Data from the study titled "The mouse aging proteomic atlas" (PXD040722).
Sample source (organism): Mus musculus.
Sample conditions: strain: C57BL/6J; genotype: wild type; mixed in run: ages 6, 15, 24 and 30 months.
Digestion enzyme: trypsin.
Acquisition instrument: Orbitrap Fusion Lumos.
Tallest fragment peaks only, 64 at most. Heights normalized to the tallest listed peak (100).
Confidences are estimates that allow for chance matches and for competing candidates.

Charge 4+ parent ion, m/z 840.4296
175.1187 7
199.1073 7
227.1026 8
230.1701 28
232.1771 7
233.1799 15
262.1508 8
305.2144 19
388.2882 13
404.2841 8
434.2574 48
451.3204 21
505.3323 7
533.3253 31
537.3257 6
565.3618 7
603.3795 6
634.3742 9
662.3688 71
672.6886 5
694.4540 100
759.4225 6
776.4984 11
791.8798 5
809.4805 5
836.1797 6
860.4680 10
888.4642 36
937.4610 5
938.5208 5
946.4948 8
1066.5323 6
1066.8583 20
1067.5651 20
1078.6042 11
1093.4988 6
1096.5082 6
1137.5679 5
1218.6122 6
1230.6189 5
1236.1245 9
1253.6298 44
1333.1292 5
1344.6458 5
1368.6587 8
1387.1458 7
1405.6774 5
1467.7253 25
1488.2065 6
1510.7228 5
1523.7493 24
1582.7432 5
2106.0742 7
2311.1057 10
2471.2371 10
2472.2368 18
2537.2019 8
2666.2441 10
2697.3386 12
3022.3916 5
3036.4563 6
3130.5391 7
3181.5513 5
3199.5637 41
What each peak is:
451.3204 y1 +K[TMTpro]
694.4540 y3 +SR
809.4805 y4 +D
938.5208 y5 +E
1067.5651 y6 +E
1253.6298 y8 +AD
1368.6587 y9 +D
1467.7253 y10 +V
1582.7432 y11 +D
791.8798 y11 2+
2471.2371 y16
1236.1245 y16 2+
2697.3386 y18 +PE
434.2574 b1 +[TMTpro]-E
533.3253 b2 +V
662.3688 b3 +E
759.4225 b4 +P
888.4642 b5 +E
1344.6458 b9
946.4948 b11 2+ +K[TMTpro]D
2106.0742 b13 +VD
1333.1292 b18 2+
1137.5679 b15-H2O 2+
505.3323 a2
634.3742 a3
860.4680 a5
836.1797 parent-NH3 4+
199.1073 int PT
227.1026 int EP
305.2144 whole tag
2472.2368 y16 M+1
Leading candidate: [TMTpro]-EVEPEPTEEK[TMTpro]DVDADEEDSRK[TMTpro]
Assignment confidence: 0.99
Calculated monoisotopic mass: 3357.6881 Da; Explained intensity: 64%; Bonds covered: 15 of 20; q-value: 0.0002; From protein: Eukaryotic translation initiation factor 2 subunit 2 (Eif2s2, Q99L45); Protein positions: 43-63; Taxon: Mus musculus